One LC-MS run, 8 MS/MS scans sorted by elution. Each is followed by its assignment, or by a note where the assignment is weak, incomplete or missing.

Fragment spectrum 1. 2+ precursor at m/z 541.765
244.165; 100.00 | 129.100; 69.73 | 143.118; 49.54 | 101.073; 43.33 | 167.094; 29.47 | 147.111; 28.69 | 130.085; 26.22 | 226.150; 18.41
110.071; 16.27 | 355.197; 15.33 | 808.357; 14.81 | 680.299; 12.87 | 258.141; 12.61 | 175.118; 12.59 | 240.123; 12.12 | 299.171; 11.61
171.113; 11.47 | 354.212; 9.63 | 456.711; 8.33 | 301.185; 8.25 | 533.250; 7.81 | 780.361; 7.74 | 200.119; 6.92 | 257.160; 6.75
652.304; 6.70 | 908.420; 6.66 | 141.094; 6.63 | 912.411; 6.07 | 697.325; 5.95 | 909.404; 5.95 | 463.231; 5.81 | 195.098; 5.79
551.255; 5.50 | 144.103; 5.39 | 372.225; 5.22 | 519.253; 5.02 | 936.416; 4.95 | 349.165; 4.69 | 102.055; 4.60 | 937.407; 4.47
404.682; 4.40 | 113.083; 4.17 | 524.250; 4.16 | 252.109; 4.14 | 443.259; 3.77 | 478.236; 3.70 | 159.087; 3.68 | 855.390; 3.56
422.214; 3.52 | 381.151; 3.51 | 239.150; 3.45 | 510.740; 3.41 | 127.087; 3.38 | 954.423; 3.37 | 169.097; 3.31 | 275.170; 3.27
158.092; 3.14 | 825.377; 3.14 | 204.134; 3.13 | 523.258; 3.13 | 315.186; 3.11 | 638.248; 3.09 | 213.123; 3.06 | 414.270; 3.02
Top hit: EHNE(+57.02)LQQK (15%); alternatively EH(+57.02)NELQQK (10%); alternatively something unlisted (75%)
Peak assignments (top candidate): 147.111 y1, 275.170 y2, 381.151 b3, 680.299 b5, 808.357 b6, 404.682 b6²⁺, 936.416 b7, 130.085 y1-NH3, 257.160 y2-H2O, 258.141 y2-NH3, 102.055 a1, 652.304 a5, 780.361 a6, 908.420 a7, 533.250 precursor-NH3²⁺, 110.071 Imm-H

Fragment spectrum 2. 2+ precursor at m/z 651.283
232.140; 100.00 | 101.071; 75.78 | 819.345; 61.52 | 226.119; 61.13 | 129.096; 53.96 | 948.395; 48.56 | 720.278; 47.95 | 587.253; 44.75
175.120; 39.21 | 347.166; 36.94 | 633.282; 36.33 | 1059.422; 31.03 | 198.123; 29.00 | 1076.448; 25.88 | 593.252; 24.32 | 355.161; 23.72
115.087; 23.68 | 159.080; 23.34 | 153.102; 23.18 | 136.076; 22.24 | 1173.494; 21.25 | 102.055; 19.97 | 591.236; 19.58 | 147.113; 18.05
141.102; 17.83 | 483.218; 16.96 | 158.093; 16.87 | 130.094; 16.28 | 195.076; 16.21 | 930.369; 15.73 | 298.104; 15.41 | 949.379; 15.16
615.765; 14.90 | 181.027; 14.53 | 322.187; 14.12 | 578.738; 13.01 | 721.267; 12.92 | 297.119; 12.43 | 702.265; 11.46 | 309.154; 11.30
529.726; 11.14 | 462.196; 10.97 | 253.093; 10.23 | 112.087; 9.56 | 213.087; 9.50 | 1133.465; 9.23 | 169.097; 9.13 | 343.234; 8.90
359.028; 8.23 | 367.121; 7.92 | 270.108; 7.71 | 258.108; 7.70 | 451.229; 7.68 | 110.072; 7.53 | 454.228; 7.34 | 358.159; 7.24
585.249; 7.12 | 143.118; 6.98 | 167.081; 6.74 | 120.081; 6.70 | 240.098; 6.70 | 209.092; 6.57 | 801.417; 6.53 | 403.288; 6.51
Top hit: unassigned

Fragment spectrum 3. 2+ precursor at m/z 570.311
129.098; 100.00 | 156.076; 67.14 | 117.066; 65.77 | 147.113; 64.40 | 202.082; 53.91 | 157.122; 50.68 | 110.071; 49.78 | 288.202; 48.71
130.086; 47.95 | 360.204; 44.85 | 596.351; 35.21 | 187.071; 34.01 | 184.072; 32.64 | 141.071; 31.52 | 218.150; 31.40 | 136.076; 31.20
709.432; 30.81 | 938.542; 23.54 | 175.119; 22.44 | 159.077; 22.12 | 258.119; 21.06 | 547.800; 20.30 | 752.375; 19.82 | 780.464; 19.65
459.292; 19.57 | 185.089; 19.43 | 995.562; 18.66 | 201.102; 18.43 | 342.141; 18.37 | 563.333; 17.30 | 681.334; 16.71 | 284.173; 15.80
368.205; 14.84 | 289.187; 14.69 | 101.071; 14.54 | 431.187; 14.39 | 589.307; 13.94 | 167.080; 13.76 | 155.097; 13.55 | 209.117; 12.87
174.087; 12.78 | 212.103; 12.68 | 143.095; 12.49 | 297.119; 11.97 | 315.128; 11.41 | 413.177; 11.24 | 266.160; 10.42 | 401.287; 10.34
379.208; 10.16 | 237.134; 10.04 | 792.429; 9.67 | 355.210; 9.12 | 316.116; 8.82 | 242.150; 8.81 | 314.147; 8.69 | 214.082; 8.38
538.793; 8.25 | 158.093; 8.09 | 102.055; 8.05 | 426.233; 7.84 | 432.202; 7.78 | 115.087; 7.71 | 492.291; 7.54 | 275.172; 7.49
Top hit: (+57.02)-SGGTALHVAAAK (60%); alternatively something unlisted (40%)
Peak assignments: 147.113 y1, 218.150 y2, 289.187 y3, 459.292 y5, 596.351 y6, 709.432 y7, 780.464 y8, 938.542 y10, 995.562 y11, 202.082 b2, 431.187 b5, 681.334 b7, 130.086 y1-NH3, 184.072 b2-H2O, 342.141 b4-H2O, 413.177 b5-H2O, 117.066 a1, 174.087 a2, 242.150 VAA internal, 379.208 HVAA internal, 110.071 Imm-H

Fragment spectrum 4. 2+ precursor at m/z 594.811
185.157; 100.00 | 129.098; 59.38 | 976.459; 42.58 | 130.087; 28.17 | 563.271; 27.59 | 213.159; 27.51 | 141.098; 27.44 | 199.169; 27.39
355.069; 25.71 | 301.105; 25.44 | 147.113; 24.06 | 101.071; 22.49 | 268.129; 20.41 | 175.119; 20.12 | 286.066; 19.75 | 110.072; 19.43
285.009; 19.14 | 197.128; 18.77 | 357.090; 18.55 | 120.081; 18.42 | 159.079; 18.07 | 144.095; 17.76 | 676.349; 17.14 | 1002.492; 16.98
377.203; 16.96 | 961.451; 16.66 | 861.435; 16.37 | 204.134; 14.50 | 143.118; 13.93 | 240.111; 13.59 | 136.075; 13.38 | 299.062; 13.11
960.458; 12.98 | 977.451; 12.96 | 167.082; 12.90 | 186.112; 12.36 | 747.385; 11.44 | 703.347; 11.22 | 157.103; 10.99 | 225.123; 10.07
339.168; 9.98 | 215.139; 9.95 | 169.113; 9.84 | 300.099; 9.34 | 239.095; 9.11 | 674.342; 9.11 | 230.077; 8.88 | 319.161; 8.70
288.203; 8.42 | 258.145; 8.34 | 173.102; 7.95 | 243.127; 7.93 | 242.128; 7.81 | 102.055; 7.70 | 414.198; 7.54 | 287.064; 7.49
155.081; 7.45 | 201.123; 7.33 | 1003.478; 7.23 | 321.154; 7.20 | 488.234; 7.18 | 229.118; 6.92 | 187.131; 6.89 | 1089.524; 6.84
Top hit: VLDNAIE(+57.02)TEK (75%); alternatively something unlisted (25%)
Peak assignments: 147.113 y1, 377.203 y3, 563.271 y4, 676.349 y5, 747.385 y6, 861.435 y7, 976.459 y8, 213.159 b2, 130.087 y1-NH3, 258.145 y2-H2O, 414.198 LDNA internal, 102.055 Imm-E

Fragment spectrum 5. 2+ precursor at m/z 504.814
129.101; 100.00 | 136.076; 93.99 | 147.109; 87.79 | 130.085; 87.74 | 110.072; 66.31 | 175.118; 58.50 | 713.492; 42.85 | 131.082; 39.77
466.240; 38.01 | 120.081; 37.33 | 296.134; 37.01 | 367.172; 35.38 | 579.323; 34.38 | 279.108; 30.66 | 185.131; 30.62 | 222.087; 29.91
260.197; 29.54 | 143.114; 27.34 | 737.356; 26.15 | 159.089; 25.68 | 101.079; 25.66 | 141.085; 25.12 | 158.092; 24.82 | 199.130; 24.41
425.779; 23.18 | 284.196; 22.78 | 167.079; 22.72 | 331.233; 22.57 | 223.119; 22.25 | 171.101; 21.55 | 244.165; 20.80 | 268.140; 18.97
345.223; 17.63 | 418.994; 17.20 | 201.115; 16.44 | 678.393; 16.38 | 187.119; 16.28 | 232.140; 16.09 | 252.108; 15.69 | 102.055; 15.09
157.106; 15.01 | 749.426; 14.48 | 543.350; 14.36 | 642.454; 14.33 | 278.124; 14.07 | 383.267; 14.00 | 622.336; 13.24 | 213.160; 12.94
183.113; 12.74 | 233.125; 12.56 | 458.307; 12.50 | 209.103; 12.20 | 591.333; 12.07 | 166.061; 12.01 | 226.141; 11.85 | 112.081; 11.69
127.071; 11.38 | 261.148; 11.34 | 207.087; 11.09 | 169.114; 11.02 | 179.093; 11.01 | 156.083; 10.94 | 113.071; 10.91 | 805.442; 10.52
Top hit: (+57.02)-THAVLVALK (70%); alternatively TH(+57.02)AVLVALK (15%); alternatively something unlisted (15%)
Peak assignments (top candidate): 260.197 y2, 331.233 y3, 642.454 y6, 713.492 y7, 425.779 y8²⁺, 296.134 b2, 367.172 b3, 466.240 b4, 579.323 b5, 678.393 b6, 749.426 b7, 129.101 y1-H2O, 130.085 y1-NH3, 278.124 b2-H2O, 131.082 a1, 268.140 a2, 284.196 AVL internal, 383.267 AVLV internal, 110.072 Imm-H

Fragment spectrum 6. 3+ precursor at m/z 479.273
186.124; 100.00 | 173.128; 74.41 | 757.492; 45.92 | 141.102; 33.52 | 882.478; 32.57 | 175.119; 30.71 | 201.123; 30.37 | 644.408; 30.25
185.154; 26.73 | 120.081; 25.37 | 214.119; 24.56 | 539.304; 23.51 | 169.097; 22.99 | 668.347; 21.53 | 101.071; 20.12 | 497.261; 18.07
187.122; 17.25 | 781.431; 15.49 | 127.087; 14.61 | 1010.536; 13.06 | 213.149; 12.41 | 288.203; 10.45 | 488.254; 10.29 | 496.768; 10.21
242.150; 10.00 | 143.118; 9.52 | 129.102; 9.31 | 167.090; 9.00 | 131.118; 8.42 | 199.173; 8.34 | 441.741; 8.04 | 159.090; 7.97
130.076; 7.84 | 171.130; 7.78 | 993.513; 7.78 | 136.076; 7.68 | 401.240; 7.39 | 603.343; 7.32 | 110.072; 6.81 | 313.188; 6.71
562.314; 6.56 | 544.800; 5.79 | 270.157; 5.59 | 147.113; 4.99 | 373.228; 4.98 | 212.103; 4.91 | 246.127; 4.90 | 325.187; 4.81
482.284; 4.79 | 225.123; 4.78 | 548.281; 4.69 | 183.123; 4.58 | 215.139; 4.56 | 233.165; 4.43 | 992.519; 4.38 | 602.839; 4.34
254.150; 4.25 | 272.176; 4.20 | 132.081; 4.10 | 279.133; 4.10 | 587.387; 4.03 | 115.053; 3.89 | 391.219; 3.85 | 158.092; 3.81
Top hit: NVVLQTLEGH(+57.02)LR (90%)
Peak assignments: 175.119 y1, 288.203 y2, 482.284 y3, 539.304 y4, 270.157 y4²⁺, 668.347 y5, 781.431 y6, 391.219 y6²⁺, 882.478 y7, 441.741 y7²⁺, 1010.536 y8, 562.314 y9²⁺, 214.119 b2, 313.188 b3, 158.092 y1-NH3, 992.519 y8-H2O, 993.513 y8-NH3, 496.768 y8-H2O²⁺, 497.261 y8-NH3²⁺, 602.839 y10-H2O²⁺, 186.124 a2, 215.139 TL internal, 242.150 LQ internal, 101.071 Imm-Q, 110.072 Imm-H

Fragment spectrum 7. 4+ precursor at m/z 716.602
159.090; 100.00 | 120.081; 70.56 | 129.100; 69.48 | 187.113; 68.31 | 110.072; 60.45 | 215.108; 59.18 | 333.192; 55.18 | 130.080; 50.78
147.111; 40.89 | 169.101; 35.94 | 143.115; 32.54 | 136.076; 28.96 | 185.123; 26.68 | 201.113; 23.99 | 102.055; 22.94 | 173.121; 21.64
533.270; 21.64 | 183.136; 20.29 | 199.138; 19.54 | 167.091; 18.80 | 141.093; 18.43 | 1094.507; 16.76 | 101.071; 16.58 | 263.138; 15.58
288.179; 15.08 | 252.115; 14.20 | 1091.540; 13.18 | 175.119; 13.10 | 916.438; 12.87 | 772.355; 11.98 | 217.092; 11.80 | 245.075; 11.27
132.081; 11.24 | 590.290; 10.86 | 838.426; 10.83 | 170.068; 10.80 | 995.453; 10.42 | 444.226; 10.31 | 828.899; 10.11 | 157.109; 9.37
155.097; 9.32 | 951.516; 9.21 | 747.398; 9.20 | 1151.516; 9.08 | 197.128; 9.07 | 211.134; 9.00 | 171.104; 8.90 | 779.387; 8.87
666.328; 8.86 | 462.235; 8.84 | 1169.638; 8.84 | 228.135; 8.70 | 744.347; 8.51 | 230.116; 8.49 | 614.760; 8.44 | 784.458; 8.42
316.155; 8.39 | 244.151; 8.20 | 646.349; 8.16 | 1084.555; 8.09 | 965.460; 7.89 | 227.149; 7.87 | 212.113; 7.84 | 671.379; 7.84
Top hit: VDTVNHLADELINSGH(+57.02)SDAATIAEWK (70%); alternatively something unlisted (30%)
Peak assignments: 147.111 y1, 333.192 y2, 462.235 y3, 533.270 y4, 646.349 y5, 747.398 y6, 1091.540 y10, 772.355 y14²⁺, 828.899 y15²⁺, 316.155 b3, 666.328 b6, 965.460 b9, 1094.507 b10, 129.100 y1-H2O, 444.226 y3-H2O, 102.055 Imm-E, 110.072 Imm-H, 159.090 Imm-W

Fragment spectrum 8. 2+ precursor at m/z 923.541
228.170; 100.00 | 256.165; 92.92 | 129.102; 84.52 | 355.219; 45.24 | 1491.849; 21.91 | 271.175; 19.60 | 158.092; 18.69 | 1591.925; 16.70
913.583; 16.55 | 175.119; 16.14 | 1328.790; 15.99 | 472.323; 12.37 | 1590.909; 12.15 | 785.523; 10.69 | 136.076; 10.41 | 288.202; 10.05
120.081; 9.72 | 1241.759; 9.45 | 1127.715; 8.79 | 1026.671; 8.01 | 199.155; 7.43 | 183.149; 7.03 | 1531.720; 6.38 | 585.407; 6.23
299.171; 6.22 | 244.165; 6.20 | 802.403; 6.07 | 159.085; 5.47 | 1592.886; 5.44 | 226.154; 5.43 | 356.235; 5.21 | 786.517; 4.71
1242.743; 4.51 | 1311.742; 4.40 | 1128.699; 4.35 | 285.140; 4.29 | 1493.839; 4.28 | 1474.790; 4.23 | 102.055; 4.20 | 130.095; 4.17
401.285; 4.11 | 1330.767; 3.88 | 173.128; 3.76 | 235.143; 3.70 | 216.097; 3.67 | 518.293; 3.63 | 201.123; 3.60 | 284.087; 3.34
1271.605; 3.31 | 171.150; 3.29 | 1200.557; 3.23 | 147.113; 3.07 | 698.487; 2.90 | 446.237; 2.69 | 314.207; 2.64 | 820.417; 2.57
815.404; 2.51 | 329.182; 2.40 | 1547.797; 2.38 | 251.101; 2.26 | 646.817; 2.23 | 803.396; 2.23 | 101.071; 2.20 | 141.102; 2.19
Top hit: (+57.02)-VVVYSNTIQSIIAIIR (65%); alternatively something unlisted (35%)
Peak assignments: 175.119 y1, 288.202 y2, 401.285 y3, 472.323 y4, 585.407 y5, 698.487 y6, 785.523 y7, 913.583 y8, 1026.671 y9, 1127.715 y10, 1241.759 y11, 1328.790 y12, 1491.849 y13, 1590.909 y14, 256.165 b2, 518.293 b4, 820.417 b7, 158.092 y1-NH3, 271.175 y2-NH3, 1311.742 y12-NH3, 802.403 b7-H2O, 803.396 b7-NH3, 129.102 a1, 228.170 a2, 173.128 SI-CO internal, 201.123 SI internal, 216.097 NT internal, 251.101 YS internal, 314.207 SII internal, 329.182 NTI internal, 101.071 Imm-Q, 136.076 Imm-Y, 1591.925 y14 M+1

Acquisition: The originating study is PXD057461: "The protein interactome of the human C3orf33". The analysed material came from Homo sapiens. The sample: strain: U2OS; material: cells; genotype: stable expression of 3xFlag-tagged C3orf33; treatment: anti-Flag affinity purification; medium: DMEM high glucose with 10% FBS; extract: anti-Flag bead eluate (3xFlag peptide competition). Enzyme: trypsin. Tandem mass spectra were obtained on Q Exactive.